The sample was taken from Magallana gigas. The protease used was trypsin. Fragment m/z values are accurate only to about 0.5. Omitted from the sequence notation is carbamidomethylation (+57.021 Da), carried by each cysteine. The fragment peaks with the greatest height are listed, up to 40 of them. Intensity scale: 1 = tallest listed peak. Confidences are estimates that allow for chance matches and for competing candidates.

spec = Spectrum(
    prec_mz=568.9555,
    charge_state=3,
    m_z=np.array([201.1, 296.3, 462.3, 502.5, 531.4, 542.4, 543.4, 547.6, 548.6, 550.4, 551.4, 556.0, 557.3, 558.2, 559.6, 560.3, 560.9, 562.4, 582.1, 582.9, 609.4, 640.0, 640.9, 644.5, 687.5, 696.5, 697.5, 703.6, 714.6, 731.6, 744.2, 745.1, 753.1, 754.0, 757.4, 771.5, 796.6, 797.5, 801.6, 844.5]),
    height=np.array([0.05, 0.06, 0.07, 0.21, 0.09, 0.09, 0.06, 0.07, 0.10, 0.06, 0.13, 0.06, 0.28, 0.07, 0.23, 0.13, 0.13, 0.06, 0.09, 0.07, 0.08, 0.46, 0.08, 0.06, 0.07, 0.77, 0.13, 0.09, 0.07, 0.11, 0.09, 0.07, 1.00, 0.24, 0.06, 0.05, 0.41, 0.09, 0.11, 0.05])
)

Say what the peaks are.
{"y4": 462.3, "y5 +F": 609.4, "y10^2": 582.1, "y11^2 +D": 640.0, "y12^2 +L": 696.5, "y13^2 +I": 753.1, "y13^3": 502.5, "y14^2 +S": 796.6, "y14^3": 531.4, "b2 +LS": 201.1, "b5 +ILD": 542.4, "b10^2": 548.6, "y12-H2O^2": 687.5, "y13-H2O^2": 744.2, "b3-H2O": 296.3}

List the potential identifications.
LSILDNHSSEFSVTR
Est. probability: 0.99